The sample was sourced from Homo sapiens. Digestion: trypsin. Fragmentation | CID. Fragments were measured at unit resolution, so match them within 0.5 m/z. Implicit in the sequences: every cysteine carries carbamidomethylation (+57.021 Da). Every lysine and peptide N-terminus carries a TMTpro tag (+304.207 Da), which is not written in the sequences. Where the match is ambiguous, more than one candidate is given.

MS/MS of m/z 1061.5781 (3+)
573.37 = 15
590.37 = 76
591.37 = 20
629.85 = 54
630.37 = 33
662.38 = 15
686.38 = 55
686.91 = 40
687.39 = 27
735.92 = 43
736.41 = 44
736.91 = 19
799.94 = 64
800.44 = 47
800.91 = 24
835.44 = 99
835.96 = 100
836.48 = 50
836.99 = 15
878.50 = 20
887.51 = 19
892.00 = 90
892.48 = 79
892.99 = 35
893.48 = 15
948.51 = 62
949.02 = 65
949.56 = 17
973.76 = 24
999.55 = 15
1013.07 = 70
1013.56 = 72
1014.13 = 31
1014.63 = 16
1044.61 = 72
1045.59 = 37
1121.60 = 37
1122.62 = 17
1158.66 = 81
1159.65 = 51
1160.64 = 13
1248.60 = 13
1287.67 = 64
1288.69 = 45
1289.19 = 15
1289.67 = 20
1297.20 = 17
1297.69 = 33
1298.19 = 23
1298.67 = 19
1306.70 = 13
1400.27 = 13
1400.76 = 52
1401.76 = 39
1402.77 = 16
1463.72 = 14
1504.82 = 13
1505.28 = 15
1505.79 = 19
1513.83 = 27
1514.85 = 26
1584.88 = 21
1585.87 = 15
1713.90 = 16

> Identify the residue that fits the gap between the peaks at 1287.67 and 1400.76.
Taking the difference yields 113.09, in agreement with leucine or isoleucine (L/I), residue mass 113.08.

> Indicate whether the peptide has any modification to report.
No modification to report.

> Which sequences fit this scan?
LGDPAEYAHLVQAIIENPFLNGEVIR
Conf.: confident, 99%

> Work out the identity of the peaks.
573.37 is y5 | 590.37 is b3 | 591.37 is b3 isotope | 629.85 is b9++ | 686.38 is b10++ | 687.39 is y6 or b4 | 735.92 is b11++ | 799.94 is b12++ | 800.44 is y7 | 835.44 is b13++ | 887.51 is b6 | 892.00 is b14++ | 949.02 is b15++ | 1013.07 is b16++ | 1044.61 is y9 | 1045.59 is y9 isotope | 1121.60 is b8 | 1122.62 is b8 isotope | 1158.66 is y10 | 1159.65 is y10 isotope | 1248.60 is y22++ or b20++ | 1287.67 is y11 | 1288.69 is y11 isotope | 1297.69 is y23++ | 1400.76 is y12 | 1401.76 is y12 isotope | 1505.28 is b25++ | 1513.83 is y13 | 1514.85 is y13 isotope | 1584.88 is y14 | 1585.87 is y14 isotope

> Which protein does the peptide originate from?
3-hydroxyacyl-CoA dehydrogenase type-2 (HSD17B10, Q99714), residues 227 to 252.

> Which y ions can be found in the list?
y5, y7, y9, y10, y11, y12, y13, y14 and y23.